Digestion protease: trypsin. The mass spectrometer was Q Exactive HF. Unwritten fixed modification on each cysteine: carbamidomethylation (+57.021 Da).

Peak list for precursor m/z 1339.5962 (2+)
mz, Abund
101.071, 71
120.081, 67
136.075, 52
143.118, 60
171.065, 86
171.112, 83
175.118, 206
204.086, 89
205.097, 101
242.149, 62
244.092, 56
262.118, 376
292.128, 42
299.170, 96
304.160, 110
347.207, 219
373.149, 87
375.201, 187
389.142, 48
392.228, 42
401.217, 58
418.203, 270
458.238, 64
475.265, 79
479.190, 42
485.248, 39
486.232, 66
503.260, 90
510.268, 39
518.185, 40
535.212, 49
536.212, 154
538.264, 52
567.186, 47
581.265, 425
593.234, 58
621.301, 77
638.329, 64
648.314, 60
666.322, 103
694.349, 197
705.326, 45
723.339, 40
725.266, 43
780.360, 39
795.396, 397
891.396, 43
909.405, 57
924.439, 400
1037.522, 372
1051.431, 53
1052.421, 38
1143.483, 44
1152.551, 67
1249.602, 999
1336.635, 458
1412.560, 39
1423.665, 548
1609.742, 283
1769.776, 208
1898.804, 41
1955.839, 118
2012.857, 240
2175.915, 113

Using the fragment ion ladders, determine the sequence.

The precursor ion at m/z 1339.5962 carries charge 2+, so its neutral mass is 2677.178 Da.

The y series is read from the C-terminus and starts from water plus a proton (19.018):
y1 175.118: +156.100 = R
y2 304.160: +129.042 = E
y3 418.203: +114.043 = N
y4 581.265: +163.062 = Y
y5 694.349: +113.084 = L/I
y6 795.396: +101.047 = T
y7 924.439: +129.043 = E
y8 1037.522: +113.083 = L/I
y9 1152.551: +115.029 = D
y10 1249.602: +97.051 = P
y11 1336.635: +87.033 = S
y12 1423.665: +87.030 = S
y13 1609.742: +186.077 = W
y14 1769.776: +160.034 = C(+57.02)
y15 1898.804: +129.028 = E
y16 1955.839: +57.035 = G
y17 2012.857: +57.018 = G
y18 2175.915: +163.058 = Y
From the final y ion to the whole peptide (MH+): 502.27 = unidentified residues

Reading from the N-terminal end, the b series starts at a proton (1.007):
b2 205.097: +204.090 = perhaps F + G (order unknown)
b3 262.118: +57.021 = G
b4 375.201: +113.083 = L/I
b5 503.260: +128.059 = Q
b6 666.322: +163.062 = Y
b7 723.339: +57.017 = G
b8 780.360: +57.021 = G
b9 909.405: +129.045 = E

These singly charged ions give only part of the sequence: [gap 204.090]GLQYGGECWSSPDLETLYNER. Read L as L or I.

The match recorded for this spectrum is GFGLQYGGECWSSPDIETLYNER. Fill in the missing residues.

204.090: GF, 204.090 by calculation
Whole peptide: calculated 2677.175 Da, measured 2677.178.

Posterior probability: 0.99
Interpreted peaks: y10 1249.602 | y12 1423.665 | y11 1336.635 | y4 581.265 | y7 924.439 | y6 795.396 | b3 262.118 | y8 1037.522 | y13 1609.742 | y3 418.203 | y17 2012.857 | a4 347.207 | y14 1769.776 | y1 175.118 | y5 694.349 | b4 375.201 | y16 1955.839 | y18 2175.915 | y2 304.160 | b6 666.322 | b2 205.097 | int(GLQ) 299.170 | b5 503.260 | int(GL) 171.112 | a5 475.265 | Q immonium 101.071 | y9 1152.551 | F immonium 120.081 | b5-NH3 486.232 | a6 638.329 | int(LQ) 242.149 | int(GL-CO) 143.118 | b6-H2O 648.314 | b9 909.405 | int(NE) 244.092 | b10-H2O 1051.431 | Y immonium 136.075 | b7-H2O 705.326 | y19-H2O^2 1143.483 | b9-H2O 891.396 | int(QY) 292.128 | y15 1898.804 | b7 723.339 | b13-NH3 1412.560 | b5-H2O 485.248 | b8 780.360